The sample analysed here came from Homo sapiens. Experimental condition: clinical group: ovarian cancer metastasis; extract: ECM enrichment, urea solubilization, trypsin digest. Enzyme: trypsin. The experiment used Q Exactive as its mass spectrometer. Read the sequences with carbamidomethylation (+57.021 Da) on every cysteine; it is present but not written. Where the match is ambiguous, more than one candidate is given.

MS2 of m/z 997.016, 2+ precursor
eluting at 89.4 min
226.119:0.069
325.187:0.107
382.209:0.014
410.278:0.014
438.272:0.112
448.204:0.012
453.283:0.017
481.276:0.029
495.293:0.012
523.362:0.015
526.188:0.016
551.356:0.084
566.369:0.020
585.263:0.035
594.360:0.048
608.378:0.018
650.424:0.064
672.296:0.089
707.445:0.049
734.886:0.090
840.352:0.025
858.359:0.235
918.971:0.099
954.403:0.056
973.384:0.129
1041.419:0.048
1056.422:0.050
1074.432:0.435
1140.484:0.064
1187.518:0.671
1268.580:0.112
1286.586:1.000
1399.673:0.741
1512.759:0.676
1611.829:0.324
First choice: GVPQVLIVITDGESHDADK
P(correct): 0.99
PTMs: none
Elemental formula: C86H141N23O31
Theoretical neutral mass: 1992.0164 Da
Bonds covered: 12 of 18
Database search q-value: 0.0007
Taxon: Homo sapiens
Stretches of unproven order: G1-V2, P3-Q4, G12-E13, D16-K19
Ions assigned: 226.119 [int(PQ)]; 325.187 [int(VPQ)]; 382.209 [b4]; 438.272 [int(PQVL)]; 448.204 [y4]; 453.283 [a5]; 481.276 [b5]; 551.356 [int(PQVLI)]; 566.369 [a6]; 585.263 [y5]; 594.360 [b6]; 650.424 [int(PQVLIV)]; 672.296 [y6]; 707.445 [b7]; 840.352 [y8-H2O]; 858.359 [y8]; 918.971 [y17++]; 973.384 [y9]; 1056.422 [y10-H2O]; 1074.432 [y10]; 1187.518 [y11]; 1268.580 [y12-H2O]; 1286.586 [y12]; 1399.673 [y13]; 1512.759 [y14]; 1611.829 [y15]